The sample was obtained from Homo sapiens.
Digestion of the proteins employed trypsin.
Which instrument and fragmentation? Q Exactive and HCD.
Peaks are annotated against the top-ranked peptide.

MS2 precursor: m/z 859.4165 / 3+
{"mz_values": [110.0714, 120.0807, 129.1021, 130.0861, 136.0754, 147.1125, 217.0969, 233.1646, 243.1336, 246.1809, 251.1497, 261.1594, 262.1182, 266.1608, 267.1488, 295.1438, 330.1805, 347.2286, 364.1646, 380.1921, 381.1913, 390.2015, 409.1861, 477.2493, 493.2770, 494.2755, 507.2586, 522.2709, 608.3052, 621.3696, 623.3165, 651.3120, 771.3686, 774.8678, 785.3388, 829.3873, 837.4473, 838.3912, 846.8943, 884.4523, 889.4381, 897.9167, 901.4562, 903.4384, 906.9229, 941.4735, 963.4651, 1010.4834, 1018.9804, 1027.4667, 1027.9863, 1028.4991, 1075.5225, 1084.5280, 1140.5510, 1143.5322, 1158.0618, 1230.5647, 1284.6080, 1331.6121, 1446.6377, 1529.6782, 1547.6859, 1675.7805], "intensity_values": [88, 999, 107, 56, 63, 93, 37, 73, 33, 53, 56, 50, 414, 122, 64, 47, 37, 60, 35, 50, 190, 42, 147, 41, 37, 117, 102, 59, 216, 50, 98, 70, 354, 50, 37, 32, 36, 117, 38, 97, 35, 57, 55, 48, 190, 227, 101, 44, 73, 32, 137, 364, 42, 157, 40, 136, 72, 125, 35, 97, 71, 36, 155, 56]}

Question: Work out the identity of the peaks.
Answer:
y1 +K: 147.1125
y2 +V: 246.1809
y3 +T: 347.2286
y4 +C[Carbamidomethyl]: 507.2586
y5 +T: 608.3052
y6 +Y: 771.3686
y7 +L: 884.4523
y8 +G: 941.4735
y9 +S: 1028.4991
y10 +D: 1143.5322
y11 +S: 1230.5647
y12 +T: 1331.6121
y13 +D: 1446.6377
y14 +T: 1547.6859
y15 +K: 1675.7805
y15^2: 838.3912
y16^2 +H: 906.9229
y17^2 +I: 963.4651
y18^2 +E: 1027.9863
y19^2 +L: 1084.5280
y20^2 +F: 1158.0618
b3 +GGF: 262.1182
b4 +F: 409.1861
b5 +L: 522.2709
b6 +E: 651.3120
b8 +IH: 901.4562
b11^2 +KTD: 623.3165
b14^2 +TSD: 774.8678
b16^2 +SG: 846.8943
b17^2 +L: 903.4384
y1-H2O: 129.1021
y1-NH3: 130.0861
y14-H2O: 1529.6782
y15-H2O^2: 829.3873
y16-H2O^2: 897.9167
y18-H2O^2: 1018.9804
y19-H2O^2: 1075.5225
a4: 381.1913
a5: 494.2755
FL-CO internal: 233.1646
LE internal: 243.1336
IH internal: 251.1497
FL internal: 261.1594
HK internal: 266.1608
FF-CO internal: 267.1488
FF internal: 295.1438
EIH internal: 380.1921
FLE internal: 390.2015
LEIH internal: 493.2770
immonium H: 110.0714
immonium F: 120.0807
immonium Y: 136.0754

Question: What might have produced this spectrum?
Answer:
#1 GGFFLEIHKTDTSDSGLYTC[Carbamidomethyl]TVK, 0.99

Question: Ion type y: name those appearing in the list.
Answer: y1, y2, y3, y4, y5, y6, y7, y8, y9, y10, y11, y12, y13, y14, y15, y16, y17, y18, y19 and y20.

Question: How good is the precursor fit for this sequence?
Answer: Error +0.5 ppm vs. calculated m/z 859.4161.